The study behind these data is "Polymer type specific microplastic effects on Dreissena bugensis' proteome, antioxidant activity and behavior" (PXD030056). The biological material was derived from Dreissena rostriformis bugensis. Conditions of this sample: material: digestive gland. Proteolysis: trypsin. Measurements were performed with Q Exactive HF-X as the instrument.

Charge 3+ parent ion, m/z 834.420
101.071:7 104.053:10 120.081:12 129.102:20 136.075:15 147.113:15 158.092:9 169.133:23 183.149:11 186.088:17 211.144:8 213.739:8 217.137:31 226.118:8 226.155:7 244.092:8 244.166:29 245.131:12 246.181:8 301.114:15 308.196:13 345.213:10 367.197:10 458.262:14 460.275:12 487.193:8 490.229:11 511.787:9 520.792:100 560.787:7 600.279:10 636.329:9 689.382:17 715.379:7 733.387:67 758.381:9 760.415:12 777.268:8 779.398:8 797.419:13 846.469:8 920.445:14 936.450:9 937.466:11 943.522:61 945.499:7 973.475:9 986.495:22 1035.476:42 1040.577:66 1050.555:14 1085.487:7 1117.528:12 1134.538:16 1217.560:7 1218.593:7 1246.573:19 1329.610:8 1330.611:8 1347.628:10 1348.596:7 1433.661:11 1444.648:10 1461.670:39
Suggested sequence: LMEDLRIDMETNPPLPGAYTPK [confident, 99%]
Matched intensity: 64% | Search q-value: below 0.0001 | From protein: Staphylococcal nuclease domain-containing protein 1 (DPMN_051193, A0A9D4CJC2) | Order not shown by the fragments: L1-M2, E3-R6, I7-D8, G17-Y19
Labelled peaks: y10++ 520.792, y7+ 733.387, y10+ 1040.577, y9+ 943.522, b12+ 1461.670, a2+ 217.137, y2+ 244.166, b8+ 986.495, y1-H2O+ 129.102, b10+ 1246.573, y1+ 147.113, immonium Y 136.075, int. PPL 308.196, b9+ 1117.528, b2+ 245.131, int. PGAYT 490.229, int. PL-CO 183.149, b11+ 1347.628, y7++ 367.197, b12-NH3+ 1444.648, immonium M 104.053, y3+ 345.213, b6+ 758.381, y10-H2O++ 511.787, y6+ 636.329, int. PGA 226.118, y8+ 846.469, int. PL 211.144, b11-NH3+ 1330.611, b11-H2O+ 1329.610, y7-H2O+ 715.379, y2-H2O+ 226.155